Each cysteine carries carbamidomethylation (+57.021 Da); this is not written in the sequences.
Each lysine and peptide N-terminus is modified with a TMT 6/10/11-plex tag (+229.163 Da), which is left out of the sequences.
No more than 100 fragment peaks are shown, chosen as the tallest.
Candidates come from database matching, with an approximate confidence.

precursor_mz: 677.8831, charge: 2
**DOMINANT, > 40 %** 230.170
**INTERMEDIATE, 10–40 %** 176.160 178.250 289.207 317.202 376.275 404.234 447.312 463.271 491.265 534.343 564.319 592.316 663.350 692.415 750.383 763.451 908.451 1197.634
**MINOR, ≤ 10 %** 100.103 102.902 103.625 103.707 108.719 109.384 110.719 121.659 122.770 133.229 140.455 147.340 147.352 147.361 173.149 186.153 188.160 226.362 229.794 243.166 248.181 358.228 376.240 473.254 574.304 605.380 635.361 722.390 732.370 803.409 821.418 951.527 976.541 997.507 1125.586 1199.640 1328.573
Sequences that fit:
1) SSSTASASAK [near certain, 99%]
PTMs: only the fixed ones
Intensity explained: 70%
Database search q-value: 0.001
Source protein: Hydroxyacyl-coenzyme A dehydrogenase, mitochondrial (HADH, Q16836)
Location: 14-23
Species: Homo sapiens
Termini: one end was not made by the enzyme
Residues the ladder does not order: none
Interpreted peaks: whole tag (230.17), a1 (289.21), b1 (317.20), a2 (376.24), y1 (376.28), b2 (404.23), y2 (447.31), a3 (463.27), b3-18 (473.25), b3 (491.27), y3 (534.34), a4 (564.32), b4-18 (574.30), b4 (592.32), y4 (605.38), b5 (663.35), y5 (692.42), a6 (722.39), b6-18 (732.37), b6 (750.38), y6 (763.45), b7-18 (803.41), b7 (821.42), b8 (908.45), y8 (951.53)

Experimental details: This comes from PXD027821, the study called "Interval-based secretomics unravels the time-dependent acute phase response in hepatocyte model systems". Sample from Homo sapiens. Conditions of this sample: material: secretome (cell culture supernatant). The peptides come from proteins digested with trypsin. Spectra were acquired on Q Exactive.